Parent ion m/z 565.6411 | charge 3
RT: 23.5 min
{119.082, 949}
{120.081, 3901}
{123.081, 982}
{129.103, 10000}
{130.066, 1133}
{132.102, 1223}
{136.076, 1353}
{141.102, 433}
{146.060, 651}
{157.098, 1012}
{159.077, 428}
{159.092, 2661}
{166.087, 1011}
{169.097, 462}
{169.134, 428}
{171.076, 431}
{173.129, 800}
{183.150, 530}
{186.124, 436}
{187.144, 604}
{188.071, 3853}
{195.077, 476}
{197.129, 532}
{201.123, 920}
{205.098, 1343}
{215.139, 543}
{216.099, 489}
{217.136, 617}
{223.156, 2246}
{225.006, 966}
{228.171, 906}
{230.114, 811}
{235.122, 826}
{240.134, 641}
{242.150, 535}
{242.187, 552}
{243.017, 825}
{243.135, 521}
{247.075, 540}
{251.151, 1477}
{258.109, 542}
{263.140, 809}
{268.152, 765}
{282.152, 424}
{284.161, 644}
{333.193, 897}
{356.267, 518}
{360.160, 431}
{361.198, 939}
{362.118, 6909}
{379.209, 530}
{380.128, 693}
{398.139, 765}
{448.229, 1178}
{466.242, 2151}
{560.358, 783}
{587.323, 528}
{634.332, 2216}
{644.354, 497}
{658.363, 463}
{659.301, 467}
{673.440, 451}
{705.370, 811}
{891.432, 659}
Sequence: HIQSPAAADMIKVKW (confidence 0.99)
PTMs: none; Precursor error: +2.4 ppm; Intensity explained: 28%; Bonds covered: 11 of 14; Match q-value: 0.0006; Taxon: Nitrospira moscoviensis; Neutral mass: 1693.901 Da
Interpreted peaks:
159.092 → imm(W)
223.156 → a2
634.332 → b6
466.242 → b4
251.151 → b2
205.098 → y1
448.229 → b4-H2O
361.198 → b3-H2O
333.193 → y2
705.370 → b7
560.358 → y4
891.432 → b9
240.134 → int. PAA
258.109 → int. AAD
379.209 → b3
356.267 → int. KVK
673.440 → y5
360.160 → int. DMI
282.152 → b5^2

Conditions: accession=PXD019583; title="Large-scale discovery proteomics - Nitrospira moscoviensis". Sample organism: Nitrospira moscoviensis. Experimental condition: strain: M-1; genome: NZ_CP011801.1; material: cells; medium: NOB mineral salts medium with nitrite; setting: membrane bioreactor, steady state; extract: membrane protein fraction (DDM solubilised). The protein sample was treated with chymotrypsin for digestion. Tandem mass spectra were obtained on Q Exactive.